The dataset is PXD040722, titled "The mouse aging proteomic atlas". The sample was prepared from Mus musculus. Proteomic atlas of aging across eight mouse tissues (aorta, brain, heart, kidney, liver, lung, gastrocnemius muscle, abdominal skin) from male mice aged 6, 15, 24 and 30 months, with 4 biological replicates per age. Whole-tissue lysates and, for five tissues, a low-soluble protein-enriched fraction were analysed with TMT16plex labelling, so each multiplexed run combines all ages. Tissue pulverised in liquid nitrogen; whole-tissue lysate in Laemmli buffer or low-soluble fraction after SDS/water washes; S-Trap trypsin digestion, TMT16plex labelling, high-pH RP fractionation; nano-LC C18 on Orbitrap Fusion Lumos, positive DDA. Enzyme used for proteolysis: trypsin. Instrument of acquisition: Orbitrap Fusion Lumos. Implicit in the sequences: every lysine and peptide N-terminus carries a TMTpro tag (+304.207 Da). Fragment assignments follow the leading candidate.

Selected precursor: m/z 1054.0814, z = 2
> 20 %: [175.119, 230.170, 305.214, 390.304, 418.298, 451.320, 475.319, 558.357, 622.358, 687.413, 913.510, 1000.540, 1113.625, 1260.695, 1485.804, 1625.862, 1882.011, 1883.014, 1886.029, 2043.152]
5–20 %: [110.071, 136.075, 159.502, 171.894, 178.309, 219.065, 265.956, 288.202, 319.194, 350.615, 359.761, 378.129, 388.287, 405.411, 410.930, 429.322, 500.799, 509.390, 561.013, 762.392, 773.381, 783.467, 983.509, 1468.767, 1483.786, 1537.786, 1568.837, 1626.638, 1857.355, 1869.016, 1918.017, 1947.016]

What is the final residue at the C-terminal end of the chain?
Arginine [R].

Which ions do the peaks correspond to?
175.119 (y_1), 288.202 (y_2), 687.413 (y_6), 913.510 (y_8), 1000.540 (y_9), 1113.625 (y_10), 1260.695 (y_11), 1485.804 (y_13), 418.298 (b_1), 475.319 (b_2), 622.358 (b_3), 983.509 (y_9-NH3), 1468.767 (y_13-NH3), 1568.837 (y_14-CH4SO), 1625.862 (y_15-CH4SO), 558.357 (b_3-CH4SO), 783.467 (b_5-CH4SO), 390.304 (a_1), 305.214 (intact tag)

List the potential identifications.
LGM(ox)PQFLSPEAQSLLR 0.99